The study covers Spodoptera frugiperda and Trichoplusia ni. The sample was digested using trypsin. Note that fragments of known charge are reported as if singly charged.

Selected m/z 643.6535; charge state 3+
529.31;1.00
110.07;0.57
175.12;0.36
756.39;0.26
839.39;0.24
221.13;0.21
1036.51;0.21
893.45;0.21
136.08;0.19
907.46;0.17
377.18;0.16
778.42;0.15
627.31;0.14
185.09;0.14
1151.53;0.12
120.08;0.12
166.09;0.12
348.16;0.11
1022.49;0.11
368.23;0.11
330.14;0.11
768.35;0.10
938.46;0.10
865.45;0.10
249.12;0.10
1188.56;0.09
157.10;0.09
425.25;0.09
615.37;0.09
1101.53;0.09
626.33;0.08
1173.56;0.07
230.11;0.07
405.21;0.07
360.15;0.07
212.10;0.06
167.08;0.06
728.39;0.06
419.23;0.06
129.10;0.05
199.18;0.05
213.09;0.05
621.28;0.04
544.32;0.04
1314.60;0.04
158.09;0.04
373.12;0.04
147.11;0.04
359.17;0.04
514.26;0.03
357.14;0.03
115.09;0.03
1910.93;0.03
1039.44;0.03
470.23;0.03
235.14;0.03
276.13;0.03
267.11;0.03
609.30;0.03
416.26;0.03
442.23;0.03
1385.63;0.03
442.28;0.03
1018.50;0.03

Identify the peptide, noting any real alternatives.
DRIEELHEEYAQLQR
Chance of being right: 0.99

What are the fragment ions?
110.07 [imm(H)], 136.08 [imm(Y)], 158.09 [y1-NH3], 175.12 [y1], 249.12 [b4-NH3++], 416.26 [y3], 514.26 [b4], 544.32 [y4], 728.39 [a6], 756.39 [b6], 778.42 [y6], 865.45 [a7], 893.45 [b7], 907.46 [y7], 1018.50 [y8-H2O], 1022.49 [b8], 1036.51 [y8], 1151.53 [b9], 1173.56 [y9], 1314.60 [b10], 1385.63 [b11]

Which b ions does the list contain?
b4, b6, b7, b8, b9, b10 and b11.

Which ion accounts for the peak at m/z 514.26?
The annotation at m/z 514.26 is b4, which stands for the first 4 residues (DRIE), charge 1+.